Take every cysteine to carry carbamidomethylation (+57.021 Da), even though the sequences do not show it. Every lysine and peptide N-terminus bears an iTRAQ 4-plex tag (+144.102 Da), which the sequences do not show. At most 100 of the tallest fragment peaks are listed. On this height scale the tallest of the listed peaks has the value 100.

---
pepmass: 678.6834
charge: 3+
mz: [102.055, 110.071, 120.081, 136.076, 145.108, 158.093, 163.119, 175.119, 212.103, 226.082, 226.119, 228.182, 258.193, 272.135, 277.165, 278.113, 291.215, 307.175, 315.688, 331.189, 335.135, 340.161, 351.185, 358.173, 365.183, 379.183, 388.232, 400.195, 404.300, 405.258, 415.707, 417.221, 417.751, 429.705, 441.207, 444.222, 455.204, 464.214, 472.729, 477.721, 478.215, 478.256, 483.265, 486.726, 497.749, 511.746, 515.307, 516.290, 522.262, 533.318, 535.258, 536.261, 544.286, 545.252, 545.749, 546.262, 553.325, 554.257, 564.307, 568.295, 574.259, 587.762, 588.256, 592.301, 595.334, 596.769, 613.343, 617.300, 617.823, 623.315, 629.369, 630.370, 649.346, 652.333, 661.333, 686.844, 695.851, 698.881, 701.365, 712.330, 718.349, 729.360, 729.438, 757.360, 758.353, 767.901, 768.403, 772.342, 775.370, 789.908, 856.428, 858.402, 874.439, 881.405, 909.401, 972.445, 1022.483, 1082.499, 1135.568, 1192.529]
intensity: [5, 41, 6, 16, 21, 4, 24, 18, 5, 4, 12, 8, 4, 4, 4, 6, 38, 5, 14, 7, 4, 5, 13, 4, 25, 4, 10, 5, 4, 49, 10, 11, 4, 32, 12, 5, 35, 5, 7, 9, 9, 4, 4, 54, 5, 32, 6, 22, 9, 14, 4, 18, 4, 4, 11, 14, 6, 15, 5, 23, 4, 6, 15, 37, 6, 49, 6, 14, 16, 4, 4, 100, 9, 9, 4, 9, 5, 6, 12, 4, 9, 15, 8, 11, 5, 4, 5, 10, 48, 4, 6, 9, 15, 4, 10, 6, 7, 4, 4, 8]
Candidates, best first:
* WFNHENYGLVPQNK, firm
Formula: C89[13C]6H136N24[15N]2O24; Precursor mass error: -3.9 ppm; Share of listed intensity explained: 54%; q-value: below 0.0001; Protein match: Dimethylaniline monooxygenase [N-oxide-forming] 2 (Fmo2, Q8K2I3); Location: 263-276; Organism: Mus musculus; Observed mass: 2033.028 Da
Fragment annotation:
291.215 y1
405.258 y2
533.318 y3
630.370 y4
315.688 y4++
729.438 y5
331.189 b1
478.256 b2
592.301 b3
729.360 b4
365.183 b4++
858.402 b5
429.705 b5++
972.445 b6
486.726 b6++
1192.529 b8
596.769 b8++
388.232 y2-NH3
515.307 y3-H2O
516.290 y3-NH3
613.343 y4-NH3
307.175 y4-NH3++
712.330 b4-NH3
477.721 b6-H2O++
478.215 b6-NH3++
587.762 b8-H2O++
588.256 b8-NH3++
564.307 a3
701.365 a4
226.119 internal PQ
278.113 internal NY
335.135 internal NYG
340.161 internal PQN
102.055 imm. E
110.071 imm. H
120.081 imm. F
136.076 imm. Y
145.108 cleaved tag

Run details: Sample origin: Mus musculus. The sample: material: sperm; itraq mix: Cmtm4 knockout and wild type. Digestion protease: trypsin. Note that the instrument was Q Exactive.